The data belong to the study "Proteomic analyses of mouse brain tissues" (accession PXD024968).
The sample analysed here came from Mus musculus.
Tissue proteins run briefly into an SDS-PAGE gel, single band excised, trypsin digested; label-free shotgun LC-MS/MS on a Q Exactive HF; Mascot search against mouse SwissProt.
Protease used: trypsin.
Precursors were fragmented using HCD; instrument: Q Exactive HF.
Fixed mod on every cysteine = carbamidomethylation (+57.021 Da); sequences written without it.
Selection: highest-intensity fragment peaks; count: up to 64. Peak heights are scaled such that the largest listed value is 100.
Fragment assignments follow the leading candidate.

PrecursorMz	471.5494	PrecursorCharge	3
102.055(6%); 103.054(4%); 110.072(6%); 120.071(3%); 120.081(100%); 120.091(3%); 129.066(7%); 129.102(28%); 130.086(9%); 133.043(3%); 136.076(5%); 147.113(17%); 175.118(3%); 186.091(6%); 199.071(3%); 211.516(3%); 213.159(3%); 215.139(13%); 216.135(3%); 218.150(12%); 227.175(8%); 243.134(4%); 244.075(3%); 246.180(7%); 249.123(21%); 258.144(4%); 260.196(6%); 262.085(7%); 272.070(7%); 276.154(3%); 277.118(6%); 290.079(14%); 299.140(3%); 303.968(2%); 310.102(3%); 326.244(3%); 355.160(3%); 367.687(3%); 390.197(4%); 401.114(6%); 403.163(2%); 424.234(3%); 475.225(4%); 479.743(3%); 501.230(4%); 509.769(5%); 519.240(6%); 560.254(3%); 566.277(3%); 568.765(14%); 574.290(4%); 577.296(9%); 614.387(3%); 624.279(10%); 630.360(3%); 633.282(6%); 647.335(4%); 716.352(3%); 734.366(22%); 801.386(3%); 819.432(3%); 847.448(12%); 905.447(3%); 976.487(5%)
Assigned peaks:
- 147.113: y1 +K
- 276.154: y2 +E
- 390.197: y3 +N
- 519.240: y4 +E
- 647.335: y5 +K
- 734.366: y6 +S
- 367.687: y6^2
- 847.448: y7 +I
- 424.234: y7^2
- 976.487: y8 +E
- 568.765: y9^2 +C
- 633.282: y10^2 +E
- 277.118: b2 +FE
- 129.102: y1-H2O
- 130.086: y1-NH3
- 258.144: y2-H2O
- 501.230: y4-H2O
- 716.352: y6-H2O
- 479.743: y8-H2O^2
- 560.254: y9-NH3^2
- 624.279: y10-H2O^2
- 249.123: a2
- 215.139: internal-EI-CO
- 216.135: internal-SK
- 243.134: internal-EI
- 262.085: internal-EC-CO
- 272.070: internal-EC-H2O
- 290.079: internal-EC
- 403.163: internal-CEI
- 102.055: Imm-E
- 120.081: Imm-F
- 133.043: Imm-C(cam)
Call: FECEISKENEK, probability 0.99
Theoretical neutral mass: 1411.6289 Da | Precursor mass error: -1.8 ppm | Matched intensity: 71% | From protein: Titin (Ttn, A2ASS6) | Residues: 14182-14192 | Precursor neutral mass: 1411.626 Da | Order taken from the database: none